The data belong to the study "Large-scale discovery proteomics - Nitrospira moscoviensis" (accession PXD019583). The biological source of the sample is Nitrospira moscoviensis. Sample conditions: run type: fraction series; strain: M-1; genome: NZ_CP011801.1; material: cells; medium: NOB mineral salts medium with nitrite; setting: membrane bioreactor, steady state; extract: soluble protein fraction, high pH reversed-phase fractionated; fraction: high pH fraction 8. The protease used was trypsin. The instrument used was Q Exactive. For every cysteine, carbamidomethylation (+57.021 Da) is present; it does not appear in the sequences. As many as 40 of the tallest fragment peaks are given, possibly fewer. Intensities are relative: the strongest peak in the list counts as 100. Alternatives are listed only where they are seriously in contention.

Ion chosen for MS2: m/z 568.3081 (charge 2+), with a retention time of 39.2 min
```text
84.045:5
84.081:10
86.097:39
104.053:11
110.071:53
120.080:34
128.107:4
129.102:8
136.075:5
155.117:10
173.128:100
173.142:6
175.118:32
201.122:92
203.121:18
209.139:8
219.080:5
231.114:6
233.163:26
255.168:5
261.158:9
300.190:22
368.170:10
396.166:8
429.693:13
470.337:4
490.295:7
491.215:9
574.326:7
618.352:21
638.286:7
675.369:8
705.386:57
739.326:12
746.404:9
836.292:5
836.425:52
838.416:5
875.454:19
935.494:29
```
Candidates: {"SIVMSGATTIR": "99%"}
Modified residues: none; Calculated monoisotopic mass: 1134.6067 Da; Precursor mass error: -4.4 ppm; Explained intensity: 62%; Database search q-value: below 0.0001; Protein's organism: Nitrospira moscoviensis; Order taken from the database: S1-I2, G6-A7, T8-I10
Annotated peaks: {"173.128": "a2", "201.122": "b2", "705.386": "y7", "836.425": "y8", "86.097": "immonium L/I", "175.118": "y1", "935.494": "y9", "300.190": "b3", "618.352": "y6", "203.121": "internal-VM-CO", "104.053": "immonium M", "490.295": "y4", "231.114": "internal-VM", "219.080": "internal-MS"}